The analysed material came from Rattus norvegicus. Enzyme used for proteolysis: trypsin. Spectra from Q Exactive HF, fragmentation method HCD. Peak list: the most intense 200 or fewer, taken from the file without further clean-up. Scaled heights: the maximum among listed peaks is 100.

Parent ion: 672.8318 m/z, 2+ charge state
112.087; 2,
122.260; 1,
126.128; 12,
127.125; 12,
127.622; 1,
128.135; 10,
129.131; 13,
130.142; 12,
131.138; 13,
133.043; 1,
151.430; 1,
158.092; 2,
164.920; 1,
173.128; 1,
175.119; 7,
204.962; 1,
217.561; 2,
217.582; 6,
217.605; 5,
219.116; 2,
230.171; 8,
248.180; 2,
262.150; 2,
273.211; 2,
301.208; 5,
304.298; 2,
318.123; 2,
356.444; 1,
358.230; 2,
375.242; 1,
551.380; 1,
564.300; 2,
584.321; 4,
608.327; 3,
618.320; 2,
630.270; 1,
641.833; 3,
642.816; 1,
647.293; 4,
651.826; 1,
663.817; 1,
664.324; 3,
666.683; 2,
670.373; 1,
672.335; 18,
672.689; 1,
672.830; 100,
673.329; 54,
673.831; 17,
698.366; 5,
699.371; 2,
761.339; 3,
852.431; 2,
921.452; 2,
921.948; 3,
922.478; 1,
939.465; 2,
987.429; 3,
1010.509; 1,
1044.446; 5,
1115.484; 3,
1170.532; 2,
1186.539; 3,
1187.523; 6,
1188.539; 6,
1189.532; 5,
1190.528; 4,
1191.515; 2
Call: [+229.1629]-AGPENPGSAC[+57.0215]R
Estimated probability: 99%
Molecular formula: C51[13C]4H90N17[15N]O19S | Calculated monoisotopic mass: 1343.6455 Da | Precursor error: +2.6 ppm | Matched intensity: 76% | Bond coverage: 8 of 10 | Neutral mass: 1343.649 Da | Order not shown by the fragments: P3-E4, P6-G7
Peak assignments: 175.119 is y1, 647.293 is y6, 761.339 is y7, 987.429 is y9, 1044.446 is y10, 301.208 is b1, 358.230 is b2, 584.321 is b4, 698.366 is b5, 852.431 is b7, 939.465 is b8, 1010.509 is b9, 1170.532 is b10, 158.092 is y1-NH3, 318.123 is y2-NH3, 630.270 is y6-NH3, 921.452 is b8-H2O, 273.211 is a1, 670.373 is a5, 663.817 is precursor-H2O++, 664.324 is precursor-NH3++, 672.830 is precursor++, 112.087 is immonium R-NH3, 133.043 is immonium C(cam), 230.171 is cleaved tag, 126.128 is reporter ion, 127.125 is reporter ion, 128.135 is reporter ion, 129.131 is reporter ion, 130.142 is reporter ion, 131.138 is reporter ion, 673.329 is precursor++ 13C, 673.831 is precursor++ 13C2, 699.371 is b5 13C